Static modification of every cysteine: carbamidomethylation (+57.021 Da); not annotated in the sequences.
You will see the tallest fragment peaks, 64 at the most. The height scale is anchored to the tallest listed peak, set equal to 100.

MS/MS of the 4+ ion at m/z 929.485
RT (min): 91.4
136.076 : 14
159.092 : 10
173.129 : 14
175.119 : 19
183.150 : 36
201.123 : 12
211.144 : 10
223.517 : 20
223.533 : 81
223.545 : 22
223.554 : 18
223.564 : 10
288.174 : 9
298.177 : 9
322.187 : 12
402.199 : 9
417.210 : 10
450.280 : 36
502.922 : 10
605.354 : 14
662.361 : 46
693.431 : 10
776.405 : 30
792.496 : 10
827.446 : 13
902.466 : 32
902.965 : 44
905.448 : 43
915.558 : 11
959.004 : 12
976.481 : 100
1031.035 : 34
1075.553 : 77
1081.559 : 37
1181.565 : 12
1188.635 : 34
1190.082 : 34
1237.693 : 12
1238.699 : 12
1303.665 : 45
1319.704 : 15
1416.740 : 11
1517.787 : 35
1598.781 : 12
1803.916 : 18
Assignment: KTWEGPKPISIVGCTGSIGTQTLDIVAENPDKFR
Confidence in the match: confident, 99%
PTMs: only the fixed ones | Observed mass: 3713.911 Da | Order not shown by the fragments: K1-K7, P8-I11, G13-C14, G16-S17, G19-Q21, P30-D31
Fragment assignments:
159.092 imm. W
173.129 int(IS-CO)
175.119 y(1)+
183.150 int(PI-CO)
201.123 int(IS)
211.144 int(PI)
298.177 int(PIS)
322.187 y(2)+
450.280 y(3)+
662.361 y(5)+
776.405 y(6)+
827.446 b(7)+
902.466 y(16)++
902.965 y(16)++ isotope
905.448 y(7)+
959.004 y(17)++
976.481 y(8)+
1031.035 y(19)++
1075.553 y(9)+
1081.559 y(20)++
1181.565 y(22)-NH3++
1188.635 y(10)+
1190.082 y(22)++
1237.693 b(11)+
1238.699 b(11)+ isotope
1303.665 y(11)+
1416.740 y(12)+
1517.787 y(13)+
1803.916 y(16)+

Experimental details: Organism of origin: Cajanus cajan. The sample: material: leaf. Protein digestion was performed with trypsin. Instrument of acquisition: Q Exactive HF.